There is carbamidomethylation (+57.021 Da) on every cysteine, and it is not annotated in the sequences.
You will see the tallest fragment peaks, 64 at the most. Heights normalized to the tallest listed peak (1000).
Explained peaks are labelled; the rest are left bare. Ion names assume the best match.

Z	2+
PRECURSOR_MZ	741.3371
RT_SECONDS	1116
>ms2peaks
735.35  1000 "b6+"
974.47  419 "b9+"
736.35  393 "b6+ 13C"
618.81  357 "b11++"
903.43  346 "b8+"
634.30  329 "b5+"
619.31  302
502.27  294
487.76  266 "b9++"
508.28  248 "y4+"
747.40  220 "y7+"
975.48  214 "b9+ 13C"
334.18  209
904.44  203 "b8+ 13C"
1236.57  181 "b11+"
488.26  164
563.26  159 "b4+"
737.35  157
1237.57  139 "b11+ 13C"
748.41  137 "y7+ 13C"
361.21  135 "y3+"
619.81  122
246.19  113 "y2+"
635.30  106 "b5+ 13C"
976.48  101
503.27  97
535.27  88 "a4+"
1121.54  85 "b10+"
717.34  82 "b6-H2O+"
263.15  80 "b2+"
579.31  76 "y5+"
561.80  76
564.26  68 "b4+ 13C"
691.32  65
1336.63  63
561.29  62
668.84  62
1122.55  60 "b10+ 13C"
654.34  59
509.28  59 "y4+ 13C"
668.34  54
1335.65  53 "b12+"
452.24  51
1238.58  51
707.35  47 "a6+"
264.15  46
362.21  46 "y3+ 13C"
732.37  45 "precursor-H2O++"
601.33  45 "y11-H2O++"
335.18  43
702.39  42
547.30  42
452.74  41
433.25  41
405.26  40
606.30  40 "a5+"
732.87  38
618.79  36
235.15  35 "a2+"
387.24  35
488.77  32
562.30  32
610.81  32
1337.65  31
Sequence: DFYHATPAAFDVQ
Confidence: 99%
Modified residues: none | Elemental formula: C69H92N16O21 | Monoisotopic mass: 1480.6623 Da | Error: -1.8 ppm | Share of listed intensity explained: 70% | Bond coverage: 9 of 12 | Source protein: Non-selective voltage-gated ion channel 1 (POR1, P04840) | Taxon: Saccharomyces cerevisiae | Termini: one end was not made by the enzyme | Order not fixed by the main ion series: D1-F2, Y3-H4, P7-A8

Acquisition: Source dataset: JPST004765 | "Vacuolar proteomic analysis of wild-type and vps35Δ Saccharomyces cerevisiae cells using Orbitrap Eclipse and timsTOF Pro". Species of origin: Saccharomyces cerevisiae. Recorded for this sample: strain: BY4741; material: isolated vacuoles; genotype: vps35 deletion; time: stationary phase. The peptides come from proteins digested with trypsin. Fragment tolerance: 0.5 m/z.